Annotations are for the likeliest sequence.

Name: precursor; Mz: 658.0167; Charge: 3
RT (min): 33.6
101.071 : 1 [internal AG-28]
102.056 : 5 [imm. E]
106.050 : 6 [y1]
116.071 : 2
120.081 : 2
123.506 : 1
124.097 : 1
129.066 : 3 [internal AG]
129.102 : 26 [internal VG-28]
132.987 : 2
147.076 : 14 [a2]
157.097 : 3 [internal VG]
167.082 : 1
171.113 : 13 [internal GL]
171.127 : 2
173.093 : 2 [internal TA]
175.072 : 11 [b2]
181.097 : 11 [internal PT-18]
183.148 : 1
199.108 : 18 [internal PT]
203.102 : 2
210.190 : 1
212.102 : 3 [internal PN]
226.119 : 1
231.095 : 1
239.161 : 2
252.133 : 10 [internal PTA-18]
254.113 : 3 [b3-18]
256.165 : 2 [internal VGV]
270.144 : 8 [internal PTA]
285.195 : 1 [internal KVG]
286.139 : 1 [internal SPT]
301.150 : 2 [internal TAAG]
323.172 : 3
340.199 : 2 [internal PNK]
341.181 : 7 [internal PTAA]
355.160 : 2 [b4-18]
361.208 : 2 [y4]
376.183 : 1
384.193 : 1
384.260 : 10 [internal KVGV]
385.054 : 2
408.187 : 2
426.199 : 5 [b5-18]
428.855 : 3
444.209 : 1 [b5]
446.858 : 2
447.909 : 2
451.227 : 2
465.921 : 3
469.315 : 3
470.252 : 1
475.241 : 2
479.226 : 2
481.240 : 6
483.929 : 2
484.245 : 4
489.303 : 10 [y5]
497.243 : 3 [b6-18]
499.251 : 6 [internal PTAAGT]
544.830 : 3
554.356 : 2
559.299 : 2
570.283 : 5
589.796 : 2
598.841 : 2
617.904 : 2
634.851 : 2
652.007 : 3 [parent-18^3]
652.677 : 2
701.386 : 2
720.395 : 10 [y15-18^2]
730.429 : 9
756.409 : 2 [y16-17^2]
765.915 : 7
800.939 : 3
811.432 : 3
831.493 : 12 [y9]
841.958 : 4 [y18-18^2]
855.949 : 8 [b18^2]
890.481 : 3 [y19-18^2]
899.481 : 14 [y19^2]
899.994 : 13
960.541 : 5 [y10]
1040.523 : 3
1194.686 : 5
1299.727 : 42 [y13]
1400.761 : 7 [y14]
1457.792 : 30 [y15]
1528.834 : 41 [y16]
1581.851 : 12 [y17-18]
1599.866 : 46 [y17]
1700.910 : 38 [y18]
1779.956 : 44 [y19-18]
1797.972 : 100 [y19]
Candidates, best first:
  SSPTAAGTPNKETAGLKVGVS (near certain, 99%)
Mods: none | Mass error: +0.5 ppm | Matched intensity: 83% | Bonds covered: 13 of 20 | Protein: Caldesmon (CALD1, Q05682) | Position in protein: 723-743 | Protein's organism: Homo sapiens | Order taken from the database: P9-K11, T13-L16, G19-V20

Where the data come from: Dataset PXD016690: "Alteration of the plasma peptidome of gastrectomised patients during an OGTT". The biological material was derived from Homo sapiens. Experimental condition: material: blood plasma; extract: acetonitrile precipitation and HLB solid-phase extraction (peptides). The peptides under study were measured in the absence of a protease digestion step. Instrument = Q Exactive.